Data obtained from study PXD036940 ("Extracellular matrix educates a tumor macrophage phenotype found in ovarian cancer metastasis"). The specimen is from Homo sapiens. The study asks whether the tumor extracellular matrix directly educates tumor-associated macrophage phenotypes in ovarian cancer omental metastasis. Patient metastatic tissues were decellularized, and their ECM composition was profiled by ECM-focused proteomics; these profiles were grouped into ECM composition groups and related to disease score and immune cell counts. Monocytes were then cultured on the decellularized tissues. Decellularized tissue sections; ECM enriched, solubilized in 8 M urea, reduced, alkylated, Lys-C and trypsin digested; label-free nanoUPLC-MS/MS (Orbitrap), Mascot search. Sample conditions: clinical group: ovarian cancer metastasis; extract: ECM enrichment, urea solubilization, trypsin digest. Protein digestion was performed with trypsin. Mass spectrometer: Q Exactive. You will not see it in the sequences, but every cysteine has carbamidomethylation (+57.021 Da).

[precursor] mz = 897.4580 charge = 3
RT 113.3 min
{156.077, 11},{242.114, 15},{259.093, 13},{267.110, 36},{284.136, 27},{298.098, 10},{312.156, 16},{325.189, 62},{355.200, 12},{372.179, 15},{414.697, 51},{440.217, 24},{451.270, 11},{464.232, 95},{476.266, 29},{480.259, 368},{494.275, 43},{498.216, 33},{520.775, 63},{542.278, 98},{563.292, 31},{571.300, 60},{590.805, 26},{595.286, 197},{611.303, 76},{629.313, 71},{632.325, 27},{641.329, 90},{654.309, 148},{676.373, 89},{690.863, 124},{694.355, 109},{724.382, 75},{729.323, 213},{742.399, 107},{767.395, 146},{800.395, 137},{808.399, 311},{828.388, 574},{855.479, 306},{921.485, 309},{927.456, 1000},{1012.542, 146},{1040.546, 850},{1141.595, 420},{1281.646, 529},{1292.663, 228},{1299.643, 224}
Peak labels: 156.077 y1, 284.136 y2, 480.259 y4, 595.286 y5, 694.355 y6, 808.399 y7, 921.485 y8, 1292.663 y11, 729.323 b6, 828.388 b7, 414.697 b7++, 927.456 b8, 464.232 b8++, 1040.546 b9, 520.775 b9++, 1141.595 b10, 571.300 b10++, 267.110 y2-NH3, 590.805 b11-H2O++, 1281.646 b12-H2O, 641.329 b12-H2O++, 690.863 b13-H2O++, 800.395 a7, 1012.542 a9, 259.093 int EE, 312.156 int VDP, 325.189 int PVQ, 372.179 int EEI, 440.217 int DPVQ
Best hit: REEEANVVLTGTVEEILNVDPVQH
ID confidence: firm
Theoretical neutral mass: 2689.3559 Da
Error: -1.4 ppm
Matched intensity: 80%
Backbone bonds with an ion: 13 of 23
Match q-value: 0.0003
Taxon: Homo sapiens
Neutral mass: 2689.352 Da
Peptide ends: one end was not made by the enzyme